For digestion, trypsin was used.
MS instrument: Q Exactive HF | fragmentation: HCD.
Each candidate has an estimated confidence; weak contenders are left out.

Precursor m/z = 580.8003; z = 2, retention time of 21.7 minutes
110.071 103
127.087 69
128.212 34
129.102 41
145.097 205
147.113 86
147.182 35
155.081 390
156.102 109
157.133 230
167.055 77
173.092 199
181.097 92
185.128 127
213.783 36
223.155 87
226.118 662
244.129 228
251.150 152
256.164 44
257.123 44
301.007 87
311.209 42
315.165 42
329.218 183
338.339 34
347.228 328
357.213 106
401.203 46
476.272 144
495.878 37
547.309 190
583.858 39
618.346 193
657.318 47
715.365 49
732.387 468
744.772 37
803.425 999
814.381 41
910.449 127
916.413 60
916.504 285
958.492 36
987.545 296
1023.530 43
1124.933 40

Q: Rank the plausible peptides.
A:
1. HLTGEFEK[+72.0211]K | strong

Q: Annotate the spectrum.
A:
110.071  Imm-H
129.102  y1-H2O
147.113  y1
223.155  a2
251.150  b2
329.218  y2-H2O
347.228  y2
476.272  y3
814.381  b7
910.449  y7
1023.530  y8

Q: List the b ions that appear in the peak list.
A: b2 and b7.

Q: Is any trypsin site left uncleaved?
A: None were missed.

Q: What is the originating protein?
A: GTP-binding nuclear protein (LOC113207906, A0A6J1SGW7, Frankliniella occidentalis), residues 29 to 37.

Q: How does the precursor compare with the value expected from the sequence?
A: Compared with the calculated m/z (580.8009), the error amounts to -1.1 ppm.